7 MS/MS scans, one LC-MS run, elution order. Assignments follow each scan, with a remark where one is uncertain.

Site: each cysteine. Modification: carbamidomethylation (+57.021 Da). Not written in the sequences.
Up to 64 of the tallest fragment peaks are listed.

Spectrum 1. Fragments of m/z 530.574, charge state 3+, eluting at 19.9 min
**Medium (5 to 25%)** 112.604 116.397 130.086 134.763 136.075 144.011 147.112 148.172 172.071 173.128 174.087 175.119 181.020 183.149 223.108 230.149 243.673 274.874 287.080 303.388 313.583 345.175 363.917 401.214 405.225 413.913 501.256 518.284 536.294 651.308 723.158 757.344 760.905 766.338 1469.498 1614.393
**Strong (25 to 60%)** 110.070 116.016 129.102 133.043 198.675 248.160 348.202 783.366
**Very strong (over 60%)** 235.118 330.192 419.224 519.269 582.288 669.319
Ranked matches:
- HPIGNCQNSYGNTK | confident
PTMs: only the fixed ones | Monoisotopic mass: 1588.7052 Da | Bond coverage: 10 of 13
What each peak is:
m/z 235.12: b2
m/z 669.32: y6
m/z 419.22: y4
m/z 330.19: b3-H2O
m/z 582.29: y5
m/z 519.27: b5
m/z 783.37: y7
m/z 110.07: imm. H
m/z 133.04: imm. C(cam)
m/z 129.10: y1-H2O
m/z 348.20: b3
m/z 248.16: y2
m/z 766.34: y7-NH3
m/z 147.11: y1
m/z 405.23: b4
m/z 501.26: b5-H2O
m/z 136.08: imm. Y
m/z 230.15: y2-H2O
m/z 401.21: y4-H2O
m/z 172.07: internal GN
m/z 651.31: y6-H2O
m/z 130.09: y1-NH3
m/z 345.18: y3-NH3

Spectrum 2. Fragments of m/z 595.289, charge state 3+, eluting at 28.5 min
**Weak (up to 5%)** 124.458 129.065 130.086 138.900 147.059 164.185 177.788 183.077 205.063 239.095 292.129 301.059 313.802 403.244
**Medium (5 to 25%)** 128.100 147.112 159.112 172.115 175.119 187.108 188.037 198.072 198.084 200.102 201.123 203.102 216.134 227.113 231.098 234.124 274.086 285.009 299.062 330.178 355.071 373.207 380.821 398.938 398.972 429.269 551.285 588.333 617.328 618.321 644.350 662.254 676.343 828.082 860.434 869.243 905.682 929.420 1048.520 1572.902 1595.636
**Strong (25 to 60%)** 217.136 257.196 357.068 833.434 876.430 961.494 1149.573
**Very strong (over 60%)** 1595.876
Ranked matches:
- MLGM[Oxidation]SVTSGAGSTSKPEK | tentative
- M[Oxidation]LGMSVTSGAGSTSKPEK | doubtful
What each peak is for the first candidate:
m/z 1149.57: y12
m/z 217.14: a2
m/z 833.43: y8
m/z 961.49: y10
m/z 1048.52: y11
m/z 373.21: y3
m/z 147.11: y1
m/z 588.33: y5
m/z 187.11: y3++
m/z 130.09: y1-NH3

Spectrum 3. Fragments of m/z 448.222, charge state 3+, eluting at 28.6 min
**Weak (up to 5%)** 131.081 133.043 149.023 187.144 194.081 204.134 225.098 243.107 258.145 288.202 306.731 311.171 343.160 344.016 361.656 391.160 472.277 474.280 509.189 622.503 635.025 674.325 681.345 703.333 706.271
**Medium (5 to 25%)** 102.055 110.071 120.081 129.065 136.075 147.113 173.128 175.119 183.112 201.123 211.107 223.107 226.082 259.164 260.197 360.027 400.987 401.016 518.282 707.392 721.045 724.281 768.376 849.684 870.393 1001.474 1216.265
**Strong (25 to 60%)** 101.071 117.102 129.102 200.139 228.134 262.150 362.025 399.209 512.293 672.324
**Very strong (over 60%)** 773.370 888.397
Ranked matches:
- VQNLDTCLHSR | confident
PTMs: only the fixed ones | Monoisotopic mass: 1341.6459 Da | Bond coverage: 9 of 10
What each peak is:
m/z 888.40: y7
m/z 773.37: y6
m/z 399.21: y3
m/z 512.29: y4
m/z 200.14: a2
m/z 262.15: y2
m/z 672.32: y5
m/z 101.07: imm. Q
m/z 228.13: b2
m/z 110.07: imm. H
m/z 175.12: y1
m/z 211.11: b2-NH3
m/z 870.39: y7-H2O
m/z 1001.47: y8
m/z 133.04: imm. C(cam)
m/z 225.10: internal HS
m/z 243.11: internal QN
m/z 343.16: internal NLD

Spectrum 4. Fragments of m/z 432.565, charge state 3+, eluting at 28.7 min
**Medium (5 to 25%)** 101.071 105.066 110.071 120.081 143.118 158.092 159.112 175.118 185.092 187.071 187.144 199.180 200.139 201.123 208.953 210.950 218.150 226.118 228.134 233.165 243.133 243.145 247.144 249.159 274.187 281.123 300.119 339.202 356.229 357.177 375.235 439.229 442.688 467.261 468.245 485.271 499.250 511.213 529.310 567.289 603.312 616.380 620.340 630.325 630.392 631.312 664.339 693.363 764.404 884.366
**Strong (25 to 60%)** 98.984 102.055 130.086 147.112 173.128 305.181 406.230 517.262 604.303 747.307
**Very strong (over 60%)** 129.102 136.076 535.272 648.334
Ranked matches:
- KNIEYIETSAK | confident
PTMs: none | Monoisotopic mass: 1294.6769 Da | Bond coverage: 9 of 10
What each peak is:
m/z 535.27: y5
m/z 648.33: b5
m/z 136.08: imm. Y
m/z 129.10: y1-H2O
m/z 517.26: y5-H2O
m/z 406.23: y4
m/z 147.11: y1
m/z 305.18: y3
m/z 102.06: imm. E
m/z 130.09: y1-NH3
m/z 485.27: b4
m/z 218.15: y2
m/z 620.34: a5
m/z 630.33: b5-H2O
m/z 356.23: b3
m/z 631.31: b5-NH3
m/z 200.14: y2-H2O
m/z 201.12: y2-NH3
m/z 357.18: internal NIE
m/z 243.15: b2
m/z 468.25: b4-NH3
m/z 226.12: b2-NH3
m/z 228.13: internal NI
m/z 467.26: b4-H2O
m/z 339.20: b3-NH3
m/z 243.13: internal IE

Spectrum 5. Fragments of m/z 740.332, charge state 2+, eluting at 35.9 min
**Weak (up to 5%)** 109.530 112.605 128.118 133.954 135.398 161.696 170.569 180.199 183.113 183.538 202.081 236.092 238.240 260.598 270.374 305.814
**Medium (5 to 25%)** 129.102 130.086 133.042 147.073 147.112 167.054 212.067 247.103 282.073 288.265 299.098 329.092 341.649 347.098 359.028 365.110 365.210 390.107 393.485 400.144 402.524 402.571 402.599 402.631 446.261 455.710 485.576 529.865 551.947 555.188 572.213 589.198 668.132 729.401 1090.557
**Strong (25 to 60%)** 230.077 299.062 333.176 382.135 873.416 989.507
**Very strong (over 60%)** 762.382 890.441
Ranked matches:
- DNCTVQGCVIGEK | confident
PTMs: only the fixed ones | Monoisotopic mass: 1478.6494 Da | Bond coverage: 8 of 12
What each peak is:
m/z 762.38: y7
m/z 890.44: y8
m/z 989.51: y9
m/z 873.42: y8-NH3
m/z 333.18: y3
m/z 230.08: b2
m/z 133.04: imm. C(cam)
m/z 1090.56: y10
m/z 147.11: y1
m/z 446.26: y4
m/z 129.10: y1-H2O
m/z 572.21: b5-H2O
m/z 130.09: y1-NH3
m/z 212.07: b2-H2O
m/z 390.11: b3
m/z 202.08: a2

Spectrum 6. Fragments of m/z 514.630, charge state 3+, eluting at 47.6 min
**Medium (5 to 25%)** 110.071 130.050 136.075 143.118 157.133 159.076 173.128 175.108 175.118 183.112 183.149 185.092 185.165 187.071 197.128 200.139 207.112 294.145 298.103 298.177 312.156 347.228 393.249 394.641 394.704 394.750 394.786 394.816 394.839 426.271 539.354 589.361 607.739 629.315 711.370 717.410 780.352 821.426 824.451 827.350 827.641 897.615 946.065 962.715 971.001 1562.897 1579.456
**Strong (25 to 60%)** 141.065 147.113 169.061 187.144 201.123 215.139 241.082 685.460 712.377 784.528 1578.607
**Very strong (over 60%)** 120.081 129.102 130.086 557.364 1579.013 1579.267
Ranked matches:
- EGEEVTLVKPISIK | confident
PTMs: none | Monoisotopic mass: 1540.8712 Da | Bond coverage: 7 of 13
What each peak is:
m/z 129.10: y1-H2O
m/z 557.36: y5
m/z 130.09: y1-NH3
m/z 147.11: y1
m/z 784.53: y7
m/z 169.06: b2-H2O
m/z 685.46: y6
m/z 347.23: y3
m/z 897.62: y8
m/z 298.18: internal PIS
m/z 159.08: a2
m/z 187.07: b2
m/z 298.10: b3-H2O
m/z 426.27: internal KPIS
m/z 539.35: y5-H2O

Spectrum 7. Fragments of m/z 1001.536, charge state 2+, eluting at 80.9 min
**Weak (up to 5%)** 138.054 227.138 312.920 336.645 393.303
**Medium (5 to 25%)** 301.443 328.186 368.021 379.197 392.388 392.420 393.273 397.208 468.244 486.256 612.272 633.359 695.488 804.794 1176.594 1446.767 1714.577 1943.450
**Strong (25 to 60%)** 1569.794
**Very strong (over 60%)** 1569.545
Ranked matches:
- [Acetyl]-ALTSAAGLVSLLDDKGSDVK | fairly confident
PTMs: acetylation on the N-terminus | Monoisotopic mass: 2001.0630 Da | Bond coverage: 5 of 19
What each peak is:
m/z 468.24: b5-H2O
m/z 1176.59: y11
m/z 397.21: b4-H2O
m/z 633.36: y6
m/z 486.26: b5
m/z 328.19: b3
m/z 227.14: b2

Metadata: The analysed material came from Schistosoma mansoni. Recorded for this sample: material: esophageal fragment of adult worm; time: adult, 45 days after mouse infection. Protease for the digest: trypsin. Instrument of acquisition: Q Exactive HF.